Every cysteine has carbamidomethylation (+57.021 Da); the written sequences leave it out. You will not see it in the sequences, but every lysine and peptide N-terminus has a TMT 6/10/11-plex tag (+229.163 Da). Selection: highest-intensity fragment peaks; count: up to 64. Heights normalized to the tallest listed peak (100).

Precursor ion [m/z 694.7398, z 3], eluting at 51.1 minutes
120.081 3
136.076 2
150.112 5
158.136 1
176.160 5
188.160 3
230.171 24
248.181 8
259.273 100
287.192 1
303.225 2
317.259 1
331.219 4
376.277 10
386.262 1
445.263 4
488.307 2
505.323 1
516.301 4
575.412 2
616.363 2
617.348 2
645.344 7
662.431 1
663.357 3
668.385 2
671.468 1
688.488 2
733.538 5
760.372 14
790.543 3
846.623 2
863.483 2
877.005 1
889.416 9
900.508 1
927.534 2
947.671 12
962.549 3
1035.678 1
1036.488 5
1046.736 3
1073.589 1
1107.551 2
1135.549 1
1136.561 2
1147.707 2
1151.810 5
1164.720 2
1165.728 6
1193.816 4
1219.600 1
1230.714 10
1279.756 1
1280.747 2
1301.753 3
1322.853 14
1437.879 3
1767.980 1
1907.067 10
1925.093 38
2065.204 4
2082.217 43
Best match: TKLENADALYEK
Match confidence: high
Next best: -
Modified residues: only the fixed ones
Formula: C85[13C]12H159N18[15N]3O28
Calculated mass: 2081.1977 Da
Precursor mass error: -0.1 ppm
Matched intensity: 24%
Bonds covered: 6 of 11
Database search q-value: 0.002
Protein's organism: Bacillus subtilis
Order not fixed by the main ion series: K2-D7
Labelled peaks: Imm-Y (136.08), tag ion (230.17), a(1) (303.23), b(1) (331.22), y(1) (376.28), y(2) (505.32), y(3) (668.39), b(7) (1230.71), b(8) (1301.75), precursor (2082.22)
Apparently also in the isolation window: TNAENEFVTIKK (3+), giving b(2) (445.26), b(3) (516.30), b(4) (645.34), y(2) (733.54), y(3) (846.62), y(4) (947.67), y(5) (1046.74), y(6) (1193.82), y(7) (1322.85)

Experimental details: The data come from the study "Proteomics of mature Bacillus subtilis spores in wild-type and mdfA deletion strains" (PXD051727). This sample is of Bacillus subtilis PY79 origin. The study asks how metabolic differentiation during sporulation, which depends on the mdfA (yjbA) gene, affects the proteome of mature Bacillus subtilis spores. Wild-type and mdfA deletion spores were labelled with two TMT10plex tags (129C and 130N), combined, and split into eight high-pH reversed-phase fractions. Sample conditions: strain: PY79; material: mature spores; extract: high pH reversed-phase peptide fraction; fraction: 4. Digestion was done with trypsin. Instrument used: Orbitrap Fusion.